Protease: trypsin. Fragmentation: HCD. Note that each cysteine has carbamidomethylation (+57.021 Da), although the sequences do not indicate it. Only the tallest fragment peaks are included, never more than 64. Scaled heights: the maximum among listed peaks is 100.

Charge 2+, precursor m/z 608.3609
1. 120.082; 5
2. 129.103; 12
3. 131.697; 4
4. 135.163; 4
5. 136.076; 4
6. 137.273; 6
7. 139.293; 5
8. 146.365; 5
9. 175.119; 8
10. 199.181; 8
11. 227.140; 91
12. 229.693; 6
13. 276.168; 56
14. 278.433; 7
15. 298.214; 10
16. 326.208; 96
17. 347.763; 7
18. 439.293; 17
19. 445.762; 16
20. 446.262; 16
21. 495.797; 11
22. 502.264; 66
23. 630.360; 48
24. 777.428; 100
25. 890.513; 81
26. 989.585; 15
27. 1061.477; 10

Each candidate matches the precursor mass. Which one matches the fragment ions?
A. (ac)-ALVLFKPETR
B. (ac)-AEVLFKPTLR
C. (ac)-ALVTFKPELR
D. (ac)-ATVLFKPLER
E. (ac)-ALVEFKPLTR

Selected: A, (ac)-ALVLFKPETR. Per candidate, the matched b and y ions number 11 for A, 1 for B, 6 for C, 1 for D and 7 for E.

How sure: 99%
Fragment assignments: y1 = 175.12, y2 = 276.17, y4 = 502.26, y5 = 630.36, y6 = 777.43, y7 = 890.51, y7^2 = 445.76, y8 = 989.59, b2 = 227.14, b3 = 326.21, b4 = 439.29, a3 = 298.21, imm(F) = 120.08, y7^2 isotope = 446.26